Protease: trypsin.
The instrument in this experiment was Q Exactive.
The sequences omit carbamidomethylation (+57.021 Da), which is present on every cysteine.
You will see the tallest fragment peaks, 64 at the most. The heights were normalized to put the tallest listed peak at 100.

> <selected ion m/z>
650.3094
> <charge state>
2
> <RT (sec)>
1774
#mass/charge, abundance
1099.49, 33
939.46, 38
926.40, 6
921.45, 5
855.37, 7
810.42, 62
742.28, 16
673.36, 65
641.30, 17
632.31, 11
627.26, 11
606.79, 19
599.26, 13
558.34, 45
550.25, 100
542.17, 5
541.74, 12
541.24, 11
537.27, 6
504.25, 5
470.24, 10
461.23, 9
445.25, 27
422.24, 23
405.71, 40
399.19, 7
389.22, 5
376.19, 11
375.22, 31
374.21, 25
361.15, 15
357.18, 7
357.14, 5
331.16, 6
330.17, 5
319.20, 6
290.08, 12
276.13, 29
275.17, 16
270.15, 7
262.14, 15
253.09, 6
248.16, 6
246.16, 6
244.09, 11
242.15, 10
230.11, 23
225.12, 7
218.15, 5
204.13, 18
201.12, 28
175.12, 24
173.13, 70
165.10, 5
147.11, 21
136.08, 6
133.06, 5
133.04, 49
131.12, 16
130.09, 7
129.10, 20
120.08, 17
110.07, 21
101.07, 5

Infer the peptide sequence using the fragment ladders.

The precursor ion (m/z 650.3094, charge 2+) has a neutral mass of 1298.604 Da.

y ladder as read from the C-terminus, with water plus a proton (19.018) as the base:
y1 175.12: +156.10 = R
y2 246.16: +71.04 = A
y ion 374.21: +128.05 = tentatively Q, or A + G, order unknown
y ion 445.25: +71.04 = A
y ion 558.34: +113.09 = L/I
y ion 673.36: +115.02 = D
y ion 810.42: +137.06 = H
y ion 939.46: +129.04 = E
y ion 1099.49: +160.03 = C(+57.02)
Step from the last y ion to MH+: 200.12 = tentatively L/I + S, or T + V, order unknown

b series from the N-terminal end, starting value H+ (1.007):
b2 201.12: +200.11 = tentatively L/I + S, or T + V, order unknown
b3 361.15: +160.03 = C(+57.02)
b5 627.26: +266.11 = tentatively E + H, order unknown
b6 742.28: +115.02 = D
b7 855.37: +113.09 = L/I
b8 926.40: +71.03 = A

From these steps alone: [gap 200.11]CEHDLA[gap 128.05]AR. Read L as L or I.

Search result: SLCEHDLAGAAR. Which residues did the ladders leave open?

Gap 200.11 -> SL (200.116)
Gap 128.05 -> GA (128.059)
Total: 1298.604 Da calculated, 1298.604 Da from the precursor.

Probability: 0.99
Peak annotations:
y10++	550.25
a2	173.13
y7	673.36
y8	810.42
immonium C(cam)	133.04
y6	558.34
y8++	405.71
y9	939.46
y10	1099.49
b2	201.12
y5	445.25
y4	374.21
y1	175.12
immonium H	110.07
y11++	606.79
precursor-H2O++	641.30
b6	742.28
b3	361.15
a5	599.26
int(CE)	290.08
y10-NH3++	541.74
b5	627.26
y10-H2O++	541.24
y9++	470.24
int(LAG)	242.15
y9-H2O++	461.23
b7	855.37
int(DLAG)	357.18
b8	926.40
int(HD)	253.09
y2	246.16
int(CEHD)	542.17
y9-H2O	921.45